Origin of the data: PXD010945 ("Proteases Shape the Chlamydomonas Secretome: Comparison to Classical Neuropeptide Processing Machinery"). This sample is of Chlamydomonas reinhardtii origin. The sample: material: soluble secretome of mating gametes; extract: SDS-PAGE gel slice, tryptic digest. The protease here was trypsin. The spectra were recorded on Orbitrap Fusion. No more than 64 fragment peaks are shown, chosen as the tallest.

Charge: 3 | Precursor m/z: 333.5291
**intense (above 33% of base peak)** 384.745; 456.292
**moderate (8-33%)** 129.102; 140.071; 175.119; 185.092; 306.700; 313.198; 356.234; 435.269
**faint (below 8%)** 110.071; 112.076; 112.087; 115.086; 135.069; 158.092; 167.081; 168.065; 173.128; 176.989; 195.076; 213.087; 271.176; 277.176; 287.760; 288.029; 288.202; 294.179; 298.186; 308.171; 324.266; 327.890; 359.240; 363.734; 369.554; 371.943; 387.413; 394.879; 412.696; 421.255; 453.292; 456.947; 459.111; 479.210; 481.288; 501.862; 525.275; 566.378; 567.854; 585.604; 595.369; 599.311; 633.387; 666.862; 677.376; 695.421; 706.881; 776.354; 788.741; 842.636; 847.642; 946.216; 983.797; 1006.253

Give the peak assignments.
175.119	y1 +R
288.202	y2 +L
359.240	y3 +A
456.292	y4 +P
306.700	y5^2 +R
356.234	y6^2 +V
384.745	y7^2 +G
435.269	y8^2 +T
158.092	y1-NH3
271.176	y2-NH3
595.369	y5-NH3
298.186	y5-NH3^2
213.087	b2-H2O
525.275	b5-H2O
313.198	int. GVR
112.087	imm. R-NH3

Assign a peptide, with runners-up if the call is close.
ETGVRPALR (0.99)

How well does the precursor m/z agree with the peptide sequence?
The error is -1.4 ppm, given a calculated m/z of 333.5296.

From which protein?
Phosphoenolpyruvate carboxylase 1 (Ppc1, P81831), residues 550 to 558 (not unique: other genes encoding it, 1).